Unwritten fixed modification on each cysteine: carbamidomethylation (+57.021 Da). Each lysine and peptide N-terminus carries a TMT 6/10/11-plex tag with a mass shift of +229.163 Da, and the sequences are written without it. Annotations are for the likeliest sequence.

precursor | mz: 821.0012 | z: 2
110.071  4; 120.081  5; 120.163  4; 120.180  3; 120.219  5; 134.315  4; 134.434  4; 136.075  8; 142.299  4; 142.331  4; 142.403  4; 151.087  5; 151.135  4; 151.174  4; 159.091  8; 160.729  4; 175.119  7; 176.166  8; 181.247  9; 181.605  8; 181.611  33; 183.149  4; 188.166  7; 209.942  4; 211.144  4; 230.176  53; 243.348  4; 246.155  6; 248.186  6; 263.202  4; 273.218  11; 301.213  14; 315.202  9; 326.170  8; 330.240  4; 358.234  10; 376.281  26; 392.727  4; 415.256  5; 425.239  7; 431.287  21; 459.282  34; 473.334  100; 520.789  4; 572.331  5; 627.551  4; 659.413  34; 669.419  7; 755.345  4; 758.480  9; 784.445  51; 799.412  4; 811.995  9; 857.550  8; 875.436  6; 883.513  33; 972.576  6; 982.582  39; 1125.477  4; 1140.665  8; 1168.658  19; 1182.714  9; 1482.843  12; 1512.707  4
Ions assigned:
y1 +K 376.281
y2 +P 473.334
y3 +W 659.413
y4 +V 758.480
y5 +V 857.550
y6 +D 972.576
y8 +PI 1182.714
b1 +A 301.213
b2 +G 358.234
b3 +T 459.282
b5 +PI 669.419
b6 +D 784.445
b7 +V 883.513
b8 +V 982.582
b9 +W 1168.658
a1 273.218
a2 330.240
a3 431.287
a9 1140.665
prec-H2O++ 811.995
int(PI-CO) 183.149
int(PI) 211.144
int(PID) 326.170
int(PIDV) 425.239
W immonium 159.091
Peptide: AGTPIDVVWPK
Reliability: 99%
Mods: only the fixed ones
Formula: C72[13C]8H127N15[15N]2O19
Matched intensity: 64%
Backbone bonds with an ion: 9 of 10
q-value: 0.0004
Organism: Escherichia coli
Observed mass: 1639.988 Da
Order taken from the database: P4-I5

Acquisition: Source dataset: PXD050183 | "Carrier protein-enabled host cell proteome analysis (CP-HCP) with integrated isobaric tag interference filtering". The specimen is from Escherichia coli. Sample conditions: strain: DH5-alpha; material: cell lysate digest; medium: LB broth. Peptides were generated by digestion with trypsin. Instrument = Orbitrap Fusion; fragmentation = HCD.